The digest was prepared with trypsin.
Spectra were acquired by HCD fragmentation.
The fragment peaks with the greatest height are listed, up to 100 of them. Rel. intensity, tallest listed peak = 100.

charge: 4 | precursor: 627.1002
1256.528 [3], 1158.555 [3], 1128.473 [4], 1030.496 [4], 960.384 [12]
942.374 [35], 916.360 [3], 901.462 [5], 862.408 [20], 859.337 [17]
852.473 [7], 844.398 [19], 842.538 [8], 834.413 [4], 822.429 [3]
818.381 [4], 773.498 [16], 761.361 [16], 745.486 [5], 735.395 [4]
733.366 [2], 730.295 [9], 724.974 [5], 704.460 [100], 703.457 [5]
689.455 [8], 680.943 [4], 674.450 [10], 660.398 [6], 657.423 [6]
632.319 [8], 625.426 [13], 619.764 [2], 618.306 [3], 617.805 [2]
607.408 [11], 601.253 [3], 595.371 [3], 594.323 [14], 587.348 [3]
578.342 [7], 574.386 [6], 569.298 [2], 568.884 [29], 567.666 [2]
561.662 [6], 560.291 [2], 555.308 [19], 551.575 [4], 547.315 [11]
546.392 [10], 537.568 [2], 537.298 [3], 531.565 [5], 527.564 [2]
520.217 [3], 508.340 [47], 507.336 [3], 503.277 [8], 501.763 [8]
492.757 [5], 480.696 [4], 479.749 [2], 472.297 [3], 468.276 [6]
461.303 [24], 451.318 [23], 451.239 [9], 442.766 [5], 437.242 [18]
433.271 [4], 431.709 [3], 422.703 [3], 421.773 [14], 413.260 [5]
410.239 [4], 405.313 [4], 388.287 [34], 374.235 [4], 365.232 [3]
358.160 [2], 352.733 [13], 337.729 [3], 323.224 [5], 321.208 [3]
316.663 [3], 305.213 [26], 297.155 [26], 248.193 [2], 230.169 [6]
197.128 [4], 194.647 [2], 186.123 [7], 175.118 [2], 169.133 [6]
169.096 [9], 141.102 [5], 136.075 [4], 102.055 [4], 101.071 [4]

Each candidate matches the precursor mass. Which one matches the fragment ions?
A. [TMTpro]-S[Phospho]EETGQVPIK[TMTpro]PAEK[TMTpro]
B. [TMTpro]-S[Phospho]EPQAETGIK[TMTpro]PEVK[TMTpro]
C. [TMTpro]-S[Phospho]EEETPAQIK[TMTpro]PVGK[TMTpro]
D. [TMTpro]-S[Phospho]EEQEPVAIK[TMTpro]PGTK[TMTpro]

C
A count of matched b and y ions gives 4 for A, 2 for B, 17 for C and 3 for D.

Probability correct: 99%
Peaks accounted for:
101.071 imm. Q
102.055 imm. E
141.102 internal-PA-28
169.096 internal-PA
169.133 internal-PV-28
197.128 internal-PV
297.155 internal-PAQ
305.213 cleaved tag
352.733 y4^2
410.239 internal-PAQI
451.318 y1
503.277 b2-98
508.340 y2
546.392 internal-IK[TMTpro]
568.884 y5^2
601.253 b2
607.408 y3
625.426 y6^2
632.319 b3-98
674.450 internal-QIK[TMTpro]
680.943 y7-17^2
689.455 y7^2
704.460 y4
724.974 y8^2
730.295 b3
745.486 internal-AQIK[TMTpro]
761.361 b4-98
773.498 y9^2
842.538 internal-PAQIK[TMTpro]
852.473 b10-98^2
859.337 b4
862.408 b5-98
901.462 b10^2
942.374 b5-18
960.384 b5
1030.496 b7-98
1128.473 b7
1158.555 b8-98
1256.528 b8